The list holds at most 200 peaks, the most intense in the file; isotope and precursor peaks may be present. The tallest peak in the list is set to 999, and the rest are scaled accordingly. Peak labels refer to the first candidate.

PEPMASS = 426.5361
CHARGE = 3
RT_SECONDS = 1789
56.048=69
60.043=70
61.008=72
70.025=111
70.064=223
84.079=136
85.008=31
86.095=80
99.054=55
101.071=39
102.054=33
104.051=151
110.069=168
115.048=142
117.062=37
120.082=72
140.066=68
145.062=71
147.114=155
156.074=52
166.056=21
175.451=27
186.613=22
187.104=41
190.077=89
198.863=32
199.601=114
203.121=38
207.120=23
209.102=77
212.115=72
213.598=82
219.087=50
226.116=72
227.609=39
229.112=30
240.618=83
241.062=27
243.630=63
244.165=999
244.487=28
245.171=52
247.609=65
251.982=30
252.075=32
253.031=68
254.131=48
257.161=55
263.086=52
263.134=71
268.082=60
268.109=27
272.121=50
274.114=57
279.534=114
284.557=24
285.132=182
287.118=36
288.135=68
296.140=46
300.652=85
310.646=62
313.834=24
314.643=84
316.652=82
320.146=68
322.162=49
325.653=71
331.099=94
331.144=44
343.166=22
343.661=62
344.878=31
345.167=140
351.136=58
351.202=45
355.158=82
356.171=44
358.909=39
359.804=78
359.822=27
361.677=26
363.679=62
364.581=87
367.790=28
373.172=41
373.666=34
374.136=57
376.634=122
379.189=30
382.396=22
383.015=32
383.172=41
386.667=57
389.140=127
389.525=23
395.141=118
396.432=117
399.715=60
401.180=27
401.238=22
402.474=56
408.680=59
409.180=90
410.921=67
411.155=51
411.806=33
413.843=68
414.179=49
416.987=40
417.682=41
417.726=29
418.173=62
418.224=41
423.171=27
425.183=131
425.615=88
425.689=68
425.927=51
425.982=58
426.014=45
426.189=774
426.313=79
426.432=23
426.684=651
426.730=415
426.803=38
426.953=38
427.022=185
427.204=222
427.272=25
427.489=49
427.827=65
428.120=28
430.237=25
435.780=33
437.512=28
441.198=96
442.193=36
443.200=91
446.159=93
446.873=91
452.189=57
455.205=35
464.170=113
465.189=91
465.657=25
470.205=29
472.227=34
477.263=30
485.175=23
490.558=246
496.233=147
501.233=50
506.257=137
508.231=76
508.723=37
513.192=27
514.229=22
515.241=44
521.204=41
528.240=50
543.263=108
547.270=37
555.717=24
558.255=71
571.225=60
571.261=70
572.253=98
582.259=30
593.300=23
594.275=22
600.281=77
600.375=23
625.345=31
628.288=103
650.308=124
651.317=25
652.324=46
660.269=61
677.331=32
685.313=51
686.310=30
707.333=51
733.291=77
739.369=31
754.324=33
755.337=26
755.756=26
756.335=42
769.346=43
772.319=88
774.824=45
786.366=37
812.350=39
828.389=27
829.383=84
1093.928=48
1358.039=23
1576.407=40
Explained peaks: immonium S = 60.043 | immonium P = 70.064 | immonium K-17 = 84.079 | immonium H = 110.069 | immonium F = 120.082 | y1 = 147.114 | y2 = 244.165 | y2 isotope = 245.171 | b2 = 285.132 | b7^2+ = 314.643 | y6-18^2+ = 316.652 | y6^2+ = 325.653 | y7-18^2+ = 345.167 | b3 = 356.171 | b9^2+ = 386.667 | b4 = 443.200 | b5-18 = 496.233 | y4 = 506.257 | b5 = 514.229 | a6 = 543.263 | b6 = 571.261 | y5 = 593.300 | a7 = 600.281 | b7 = 628.288 | y6 = 650.308 | y6 isotope = 651.317 | b8 = 685.313 | y7 = 707.333 | b9-18 = 754.324 | b9 = 772.319
Possible peptides:
  FHASAGGGSFDPK - confident, 99%
Calculated mass: 1276.5836 Da | Error: +2.2 ppm | Matched intensity: 25% | Precursor neutral mass: 1276.586 Da | Order not fixed by the main ion series: F1-H2, F10-D11

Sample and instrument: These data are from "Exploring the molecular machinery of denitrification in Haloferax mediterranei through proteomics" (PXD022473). Sample: Haloferax mediterranei ATCC 33500. Sample conditions: strain: R-4 (ATCC 33500); material: membrane fraction (detergent micelles); genotype: wild type; treatment: anaerobic with 50 mM nitrate (denitrifying); time: 6 days anaerobic incubation; medium: 20% salt water with 0.5% yeast extract; extract: Triton X-100 solubilised membrane proteins; method: reversed-phase peptide LC, positive ESI QTOF, Auto MS/MS. Proteolytic enzyme: trypsin. For these spectra the fragmentation method was CID.